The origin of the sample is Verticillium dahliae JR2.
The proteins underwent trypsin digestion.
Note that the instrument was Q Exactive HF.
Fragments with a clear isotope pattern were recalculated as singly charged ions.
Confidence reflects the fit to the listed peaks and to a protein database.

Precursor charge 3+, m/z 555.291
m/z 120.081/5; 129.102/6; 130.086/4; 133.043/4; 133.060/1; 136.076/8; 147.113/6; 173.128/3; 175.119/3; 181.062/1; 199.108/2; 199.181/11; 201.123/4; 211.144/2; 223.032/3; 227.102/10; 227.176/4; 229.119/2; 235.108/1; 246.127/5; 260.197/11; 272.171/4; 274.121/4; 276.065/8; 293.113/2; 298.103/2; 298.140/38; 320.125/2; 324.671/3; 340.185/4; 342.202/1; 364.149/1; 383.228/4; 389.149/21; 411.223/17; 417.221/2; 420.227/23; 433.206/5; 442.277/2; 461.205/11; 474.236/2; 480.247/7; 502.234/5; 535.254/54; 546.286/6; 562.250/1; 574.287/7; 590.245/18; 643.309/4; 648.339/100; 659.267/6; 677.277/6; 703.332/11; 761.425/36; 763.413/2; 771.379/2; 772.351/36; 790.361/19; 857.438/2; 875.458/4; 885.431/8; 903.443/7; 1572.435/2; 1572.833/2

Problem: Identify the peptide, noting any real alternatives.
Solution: IPEAYESLILDC(cam)LK
Confidence in the match: high
Other candidates: none close

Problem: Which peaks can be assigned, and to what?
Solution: {"y1-H2O": 129.102, "y1-NH3": 130.086, "immonium C(cam)": 133.043, "immonium Y": 136.076, "y1": 147.113, "internal-SL-CO": 173.128, "internal-PE-CO": 199.108, "internal-LI-CO": 199.181, "internal-SL": 201.123, "b2": 211.144, "internal-PE": 227.102, "internal-LI": 227.176, "internal-LD": 229.119, "internal-AY": 235.108, "internal-C(cam)L-CO": 246.127, "y2": 260.197, "internal-C(cam)L": 274.121, "internal-DC(cam)": 276.065, "internal-YE": 293.113, "internal-PEA": 298.140, "y5++": 324.671, "b3": 340.185, "internal-ILD": 342.202, "internal-EAY": 364.149, "a4": 383.228, "internal-LDC(cam)": 389.149, "b4": 411.223, "y3": 420.227, "internal-PEAY": 461.205, "internal-ILDC(cam)": 502.234, "y4": 535.254, "b5": 574.287, "internal-PEAYE": 590.245, "y5": 648.339, "internal-PEAYES": 677.277, "b6": 703.332, "y6": 761.425, "b7-H2O": 772.351, "b7": 790.361, "b8-H2O": 885.431, "b8": 903.443}

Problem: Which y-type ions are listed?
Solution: y1, y2, y3, y4, y5 and y6.